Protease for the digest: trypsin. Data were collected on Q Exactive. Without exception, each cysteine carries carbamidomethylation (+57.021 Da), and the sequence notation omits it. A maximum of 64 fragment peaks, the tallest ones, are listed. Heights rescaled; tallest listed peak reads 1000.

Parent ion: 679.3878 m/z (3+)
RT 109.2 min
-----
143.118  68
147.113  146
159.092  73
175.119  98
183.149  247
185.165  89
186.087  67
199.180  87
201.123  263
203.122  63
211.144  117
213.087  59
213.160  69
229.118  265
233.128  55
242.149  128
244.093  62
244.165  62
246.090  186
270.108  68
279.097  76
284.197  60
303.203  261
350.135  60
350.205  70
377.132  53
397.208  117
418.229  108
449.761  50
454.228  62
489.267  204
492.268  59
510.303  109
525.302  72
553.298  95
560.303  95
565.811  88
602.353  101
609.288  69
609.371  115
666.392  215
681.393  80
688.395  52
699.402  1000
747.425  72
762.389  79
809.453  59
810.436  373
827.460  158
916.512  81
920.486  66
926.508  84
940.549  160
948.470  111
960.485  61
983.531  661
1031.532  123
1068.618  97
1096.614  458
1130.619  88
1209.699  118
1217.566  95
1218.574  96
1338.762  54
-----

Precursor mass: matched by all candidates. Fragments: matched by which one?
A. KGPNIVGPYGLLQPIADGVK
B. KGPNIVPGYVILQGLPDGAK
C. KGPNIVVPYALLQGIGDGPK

Result: A, KGPNIVGPYGLLQPIADGVK.

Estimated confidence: firm
Assigned peaks: y1 at 147.113 | int PI-CO at 183.149 | int IV-CO at 185.165 | int PI at 211.144 | int IV at 213.160 | int LQ at 242.149 | int ADG at 244.093 | int GLL at 284.197 | y3 at 303.203 | y7^2 at 350.205 | int PIAD at 397.208 | y4 at 418.229 | int PIADG at 454.228 | y5 at 489.267 | b10^2 at 492.268 | b5 at 510.303 | int PIADGV at 553.298 | y6 at 602.353 | b6 at 609.371 | b7 at 666.392 | y7-H2O at 681.393 | y7 at 699.402 | y8-H2O at 809.453 | y8-NH3 at 810.436 | y8 at 827.460 | b9 at 926.508 | y9 at 940.549 | b10 at 983.531 | a11 at 1068.618 | b11 at 1096.614 | b12 at 1209.699